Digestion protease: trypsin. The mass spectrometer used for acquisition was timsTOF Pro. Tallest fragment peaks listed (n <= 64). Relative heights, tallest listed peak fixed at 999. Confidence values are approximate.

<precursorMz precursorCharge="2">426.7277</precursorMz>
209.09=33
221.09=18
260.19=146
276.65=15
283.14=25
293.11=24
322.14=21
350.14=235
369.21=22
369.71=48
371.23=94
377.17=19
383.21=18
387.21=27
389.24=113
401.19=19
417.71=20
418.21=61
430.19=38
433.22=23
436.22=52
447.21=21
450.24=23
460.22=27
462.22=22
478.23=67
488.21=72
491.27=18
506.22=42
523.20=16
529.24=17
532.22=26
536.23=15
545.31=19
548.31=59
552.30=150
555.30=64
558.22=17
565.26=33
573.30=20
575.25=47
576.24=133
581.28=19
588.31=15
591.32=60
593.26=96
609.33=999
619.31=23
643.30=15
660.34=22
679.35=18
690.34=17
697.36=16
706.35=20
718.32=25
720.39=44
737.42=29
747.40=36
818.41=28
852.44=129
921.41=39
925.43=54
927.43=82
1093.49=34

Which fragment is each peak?
221.09 → internal GY
260.19 → y(2)
276.65 → y(4)^2
283.14 → b(3)-H2O
350.14 → internal GYE
369.21 → y(6)^2
371.23 → y(3)-H2O
389.24 → y(3)
417.71 → precursor-H2O^2
418.21 → precursor-NH3^2
478.23 → internal KGYE
552.30 → y(4)
565.26 → a(5)
575.25 → b(5)-H2O
591.32 → y(5)-H2O
593.26 → b(5)
609.33 → y(5)
706.35 → b(6)
720.39 → y(6)-NH3
737.42 → y(6)
852.44 → precursor

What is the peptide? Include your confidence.
DKGYELK
Posterior probability: 99%

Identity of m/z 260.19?
m/z 260.19 is assigned as y(2), that is, the last 2 residues (LK), charge 1+.

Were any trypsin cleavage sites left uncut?
1, after K2.

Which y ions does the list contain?
y2, y3, y4, y5 and y6.

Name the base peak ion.
m/z 609.33 is due to y(5), that is, the last 5 residues (GYELK), charge 1+.